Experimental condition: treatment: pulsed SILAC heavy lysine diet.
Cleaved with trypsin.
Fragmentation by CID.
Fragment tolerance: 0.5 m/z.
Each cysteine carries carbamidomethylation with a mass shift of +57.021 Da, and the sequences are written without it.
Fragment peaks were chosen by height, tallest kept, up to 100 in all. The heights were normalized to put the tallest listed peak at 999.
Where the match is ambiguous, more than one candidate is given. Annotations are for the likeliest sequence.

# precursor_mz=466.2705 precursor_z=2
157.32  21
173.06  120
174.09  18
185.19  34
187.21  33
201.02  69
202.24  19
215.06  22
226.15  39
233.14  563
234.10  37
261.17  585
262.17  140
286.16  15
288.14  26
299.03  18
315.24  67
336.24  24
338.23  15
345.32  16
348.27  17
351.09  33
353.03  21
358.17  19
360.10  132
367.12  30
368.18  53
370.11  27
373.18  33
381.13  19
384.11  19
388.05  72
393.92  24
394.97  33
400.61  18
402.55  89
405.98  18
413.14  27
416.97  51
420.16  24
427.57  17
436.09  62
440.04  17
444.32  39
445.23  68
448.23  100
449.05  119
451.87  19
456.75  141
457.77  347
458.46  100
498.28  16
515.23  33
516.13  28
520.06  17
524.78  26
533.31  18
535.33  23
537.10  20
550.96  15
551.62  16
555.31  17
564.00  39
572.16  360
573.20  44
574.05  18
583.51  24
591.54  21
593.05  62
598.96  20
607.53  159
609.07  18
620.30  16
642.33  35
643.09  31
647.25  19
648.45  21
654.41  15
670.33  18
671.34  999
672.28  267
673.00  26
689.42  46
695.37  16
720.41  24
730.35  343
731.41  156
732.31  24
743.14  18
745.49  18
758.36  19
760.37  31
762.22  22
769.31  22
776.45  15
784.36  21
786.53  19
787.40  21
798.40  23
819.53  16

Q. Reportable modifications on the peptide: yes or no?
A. Yes, as follows: a heavy SILAC label on K8.

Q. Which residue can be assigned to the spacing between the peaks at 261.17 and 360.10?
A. The two peaks differ by 98.93; this matches valine (V), residue mass 99.07.

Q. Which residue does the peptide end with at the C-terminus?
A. Lysine, symbol K.

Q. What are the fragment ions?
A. 368.18: y3 +TNK[Label:13C(6)] | 515.23: y4 +F | 572.16: y5 +G | 671.34: y6 +V | 784.36: y7 +L | 261.17: b2 +FL | 360.10: b3 +V | 351.09: y3-NH3 | 762.22: b7-NH3 | 233.14: a2 | 573.20: y5 isotope | 672.28: y6 isotope

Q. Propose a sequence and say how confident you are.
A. FLVGFTNK[Label:13C(6)]
Confidence: 0.95
Other contenders: none in contention

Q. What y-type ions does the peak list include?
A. y3, y4, y5, y6 and y7.

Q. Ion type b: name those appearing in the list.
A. b2 and b3.

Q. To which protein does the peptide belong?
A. Translocon-associated protein subunit alpha (Ssr1, Q9CY50), residues 103 to 110.

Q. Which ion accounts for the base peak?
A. The ion y6 accounts for m/z 671.34: the last 6 residues (VGFTNK), charge 1+.